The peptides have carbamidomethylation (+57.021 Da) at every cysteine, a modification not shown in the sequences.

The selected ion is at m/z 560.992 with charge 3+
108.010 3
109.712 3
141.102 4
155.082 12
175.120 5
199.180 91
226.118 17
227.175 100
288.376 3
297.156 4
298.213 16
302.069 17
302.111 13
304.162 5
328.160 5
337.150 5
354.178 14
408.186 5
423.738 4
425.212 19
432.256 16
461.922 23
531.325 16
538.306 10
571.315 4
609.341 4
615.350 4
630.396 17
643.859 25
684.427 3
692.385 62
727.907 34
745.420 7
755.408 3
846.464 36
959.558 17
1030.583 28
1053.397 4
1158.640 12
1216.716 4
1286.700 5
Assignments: 227.175: b2 | 199.180: a2 | 692.385: y13++ | 846.464: y7 | 727.907: y14++ | 1030.583: y9 | 643.859: y12++ | 461.922: y13+++ | 425.212: internal PGAQA | 226.118: internal APG | 959.558: y8 | 630.396: y5 | 298.213: b3 | 531.325: y4 | 432.256: y3 | 354.178: internal PGAQ | 1158.640: y10 | 155.082: internal PG | 745.420: y6 | 1286.700: y12 | 175.120: y1 | 304.162: y2 | 328.160: internal GAQA | 571.315: y10-NH3++ | 297.156: internal APGA | 423.738: y7++ | 615.350: y11++
Call: LLAPGAQAITDVVKER
Match probability: 99%
Elemental formula: C74H129N21O23
Calculated monoisotopic mass: 1679.9570 Da
Intensity explained: 88%
Bond coverage: 14 of 15
Species: Liquorilactobacillus hordei

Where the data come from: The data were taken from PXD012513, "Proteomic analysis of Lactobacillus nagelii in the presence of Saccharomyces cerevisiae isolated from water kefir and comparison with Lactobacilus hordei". The digesting enzyme was trypsin. These are HCD spectra acquired on Q Exactive HF.